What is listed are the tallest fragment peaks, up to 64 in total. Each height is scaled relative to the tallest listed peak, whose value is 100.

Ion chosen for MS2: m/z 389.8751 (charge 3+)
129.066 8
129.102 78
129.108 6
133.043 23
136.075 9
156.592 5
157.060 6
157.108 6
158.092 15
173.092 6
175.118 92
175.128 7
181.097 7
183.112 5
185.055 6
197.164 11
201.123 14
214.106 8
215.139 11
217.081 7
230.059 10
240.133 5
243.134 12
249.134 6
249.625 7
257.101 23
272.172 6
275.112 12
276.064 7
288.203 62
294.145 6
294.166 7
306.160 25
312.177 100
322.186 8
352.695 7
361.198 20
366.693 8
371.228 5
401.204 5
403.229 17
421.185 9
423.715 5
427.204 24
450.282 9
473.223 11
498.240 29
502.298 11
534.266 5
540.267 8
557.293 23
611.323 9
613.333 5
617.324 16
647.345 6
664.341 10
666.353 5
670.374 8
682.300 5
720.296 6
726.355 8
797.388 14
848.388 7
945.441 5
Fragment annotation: y2++ (156.592) | y1-H2O (157.108) | y1-NH3 (158.092) | y1 (175.118) | y3++ (214.106) | y4++ (249.625) | y2-H2O (294.166) | y2 (312.177) | b3 (371.228) | y3 (427.204) | y4 (498.240) | b5-NH3 (540.267) | b5 (557.293) | y5 (611.323) | b6 (670.374) | y6 (726.355) | y7 (797.388)
What it could be:
#1 KLEADLADHR	very high
Formula: C49H82N16O17 | Monoisotopic mass: 1166.6044 Da | Precursor error: -0.8 ppm | Explained intensity: 40% | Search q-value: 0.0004 | From protein: Non-muscle myosin II heavy chain (Q8SWQ7) | Neutral mass: 1166.603 Da

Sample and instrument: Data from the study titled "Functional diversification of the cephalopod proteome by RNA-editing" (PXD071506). Species in the dataset: Homo sapiens and Doryteuthis pealeii. Cleaved with trypsin. The fragmentation method was HCD, and the measurements were made on Orbitrap Exploris 480.